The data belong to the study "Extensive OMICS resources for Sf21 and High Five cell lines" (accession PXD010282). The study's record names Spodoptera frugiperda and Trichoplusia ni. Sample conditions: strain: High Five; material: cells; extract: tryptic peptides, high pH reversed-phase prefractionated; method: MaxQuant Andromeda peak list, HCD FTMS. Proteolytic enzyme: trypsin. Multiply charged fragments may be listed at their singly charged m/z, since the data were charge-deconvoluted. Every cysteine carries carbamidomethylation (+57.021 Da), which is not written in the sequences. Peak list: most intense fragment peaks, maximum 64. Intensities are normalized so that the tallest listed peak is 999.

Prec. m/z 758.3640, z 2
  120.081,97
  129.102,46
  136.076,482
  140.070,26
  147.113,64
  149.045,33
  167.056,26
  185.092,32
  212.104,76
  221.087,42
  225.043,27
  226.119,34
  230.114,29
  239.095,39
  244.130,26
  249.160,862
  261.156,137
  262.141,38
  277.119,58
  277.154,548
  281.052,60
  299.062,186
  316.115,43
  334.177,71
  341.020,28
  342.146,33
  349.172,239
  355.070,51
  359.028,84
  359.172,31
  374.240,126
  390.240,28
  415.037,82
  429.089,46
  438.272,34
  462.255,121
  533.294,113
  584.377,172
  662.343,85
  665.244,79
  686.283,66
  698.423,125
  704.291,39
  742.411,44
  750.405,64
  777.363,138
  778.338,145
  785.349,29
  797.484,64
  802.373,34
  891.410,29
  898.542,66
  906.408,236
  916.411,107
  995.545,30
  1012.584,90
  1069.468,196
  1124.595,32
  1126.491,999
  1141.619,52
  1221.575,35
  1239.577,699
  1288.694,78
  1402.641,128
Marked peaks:
- 147.113: y1
- 262.141: y2
- 349.172: y3
- 462.255: y4
- 533.294: y5
- 662.343: y6
- 777.363: y7
- 906.408: y8
- 1069.468: y9
- 1126.491: y10
- 1239.577: y11
- 1402.641: y12
- 277.154: b2
- 390.240: b3
- 129.102: y1-H2O
- 244.130: y2-H2O
- 1221.575: y11-H2O
- 249.160: a2
- 316.115: int. DEA
- 334.177: int. YLG
- 136.076: Y immonium
Sequence: IYLGYEDEAISDK (0.99)
Modified residues: none
Chemical formula: C68H102N14O25
Calculated mass: 1514.7141 Da
Share of listed intensity explained: 65%
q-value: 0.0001
Protein's organism: Trichoplusia ni
Stretches of unproven order: none